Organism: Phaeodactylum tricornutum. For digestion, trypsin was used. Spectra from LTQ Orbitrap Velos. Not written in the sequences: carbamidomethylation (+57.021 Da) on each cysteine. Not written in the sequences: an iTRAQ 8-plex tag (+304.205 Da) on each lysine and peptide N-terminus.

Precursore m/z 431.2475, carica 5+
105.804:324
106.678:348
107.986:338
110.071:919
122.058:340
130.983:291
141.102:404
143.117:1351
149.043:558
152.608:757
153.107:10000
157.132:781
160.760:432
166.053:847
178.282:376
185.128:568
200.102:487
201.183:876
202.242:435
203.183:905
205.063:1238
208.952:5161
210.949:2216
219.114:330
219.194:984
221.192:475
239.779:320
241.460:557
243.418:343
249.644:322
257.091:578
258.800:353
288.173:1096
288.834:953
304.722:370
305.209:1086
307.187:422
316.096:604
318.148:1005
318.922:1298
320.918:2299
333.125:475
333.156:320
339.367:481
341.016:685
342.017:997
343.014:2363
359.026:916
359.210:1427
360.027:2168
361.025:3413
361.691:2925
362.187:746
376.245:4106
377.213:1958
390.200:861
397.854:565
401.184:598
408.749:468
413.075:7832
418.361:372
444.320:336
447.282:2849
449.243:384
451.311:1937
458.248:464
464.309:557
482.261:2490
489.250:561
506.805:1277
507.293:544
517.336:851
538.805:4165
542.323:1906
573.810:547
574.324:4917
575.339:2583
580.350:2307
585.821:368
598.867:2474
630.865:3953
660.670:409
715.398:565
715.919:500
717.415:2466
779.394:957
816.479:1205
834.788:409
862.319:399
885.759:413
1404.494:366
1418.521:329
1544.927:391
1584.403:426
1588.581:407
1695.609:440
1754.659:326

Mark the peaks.
110.071 -> imm H, 305.209 -> tag ion, 318.148 -> internal M[Oxidation]GI, 359.210 -> y3++, 376.245 -> b1, 408.749 -> y4++, 447.282 -> b2, 451.311 -> y1, 482.261 -> y5++, 506.805 -> y6-CH4SO++, 538.805 -> y6++, 542.323 -> y7-CH4SO++, 574.324 -> y7++, 575.339 -> b3, 580.350 -> y2, 598.867 -> y8-CH4SO++, 630.865 -> y8++, 715.398 -> b5-CH4SO, 715.919 -> y10++, 717.415 -> y3, 779.394 -> b5, 816.479 -> y4

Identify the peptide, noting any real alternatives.
1) AAQM[Oxidation]GILALM[Oxidation]VHEK	99%

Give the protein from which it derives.
Fucoxanthin-chlorophyll a-c binding protein F, chloroplastic (FCPF, Q41094), residues 176 to 189 (other genes whose proteins hold it: 2).

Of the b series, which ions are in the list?
b1, b2, b3 and b5.